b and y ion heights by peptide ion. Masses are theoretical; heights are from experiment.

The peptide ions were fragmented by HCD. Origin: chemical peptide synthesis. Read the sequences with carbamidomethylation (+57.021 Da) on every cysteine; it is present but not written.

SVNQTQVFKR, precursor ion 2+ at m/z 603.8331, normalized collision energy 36
• 175.119   48% "y1"
• 187.108   41% "b2"
• 301.151   14% "b3"
• 303.214   15% "y2"
• 339.208   1% "y5++"
• 389.732   4% "y6++"
• 429.209   4% "b4"
• 450.282   36% "y3"
• 453.761   4% "y7++"
• 510.783   20% "y8++"
• 530.257   4% "b5"
• 549.351   34% "y4"
• 560.317   4% "y9++"
• 677.409   51% "y5"
• 757.384   1% "b7"
• 778.457   100% "y6"
• 906.516   41% "y7"
• 1020.559   82% "y8"
• 1032.547   2% "b9"

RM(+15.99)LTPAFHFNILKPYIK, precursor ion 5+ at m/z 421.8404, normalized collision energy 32
• 147.113   43% "y1"
• 152.576   7% "b2++"
• 259.641   63% "b4++"
• 260.197   32% "y2"
• 260.660   6% "y4++"
• 304.144   100% "b2"
• 308.168   9% "b5++"
• 324.708   3% "y5++"
• 417.228   82% "b3"
• 423.260   15% "y3"
• 424.920   4% "y10+++"
• 473.943   4% "y11+++"
• 494.813   6% "y8++"
• 497.622   7% "y12+++"
• 518.276   12% "b4"
• 520.313   98% "y4"
• 529.973   24% "y13+++"
• 568.347   5% "y9++"
• 636.877   20% "y10++"
• 648.408   26% "y5"
• 710.411   12% "y11++"
• 745.930   14% "y12++"
• 761.492   20% "y6"
• 874.576   7% "y7"
• 923.495   3% "b15++"
• 988.619   9% "y8"
• 1135.687   11% "y9"

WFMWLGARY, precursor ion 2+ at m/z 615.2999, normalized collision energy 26
• 182.081   12% "y1"
• 334.155   54% "b2"
• 409.219   7% "y3"
• 465.195   15% "b3"
• 466.241   37% "y4"
• 524.763   4% "b8++"
• 579.325   38% "y5"
• 651.275   5% "b4"
• 765.404   66% "y6"
• 896.445   100% "y7"
• 1043.513   22% "y8"

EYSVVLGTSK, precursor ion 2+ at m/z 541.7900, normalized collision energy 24
• 147.113   2% "y1"
• 234.145   5% "y2"
• 293.113   14% "b2"
• 302.687   1% "y6++"
• 335.193   4% "y3"
• 352.221   3% "y7++"
• 380.145   4% "b3"
• 392.214   45% "y4"
• 395.737   6% "y8++"
• 477.269   2% "y9++"
• 479.214   2% "b4"
• 505.298   64% "y5"
• 578.282   1% "b5"
• 604.366   100% "y6"
• 703.435   18% "y7"
• 790.467   56% "y8"
• 953.530   2% "y9"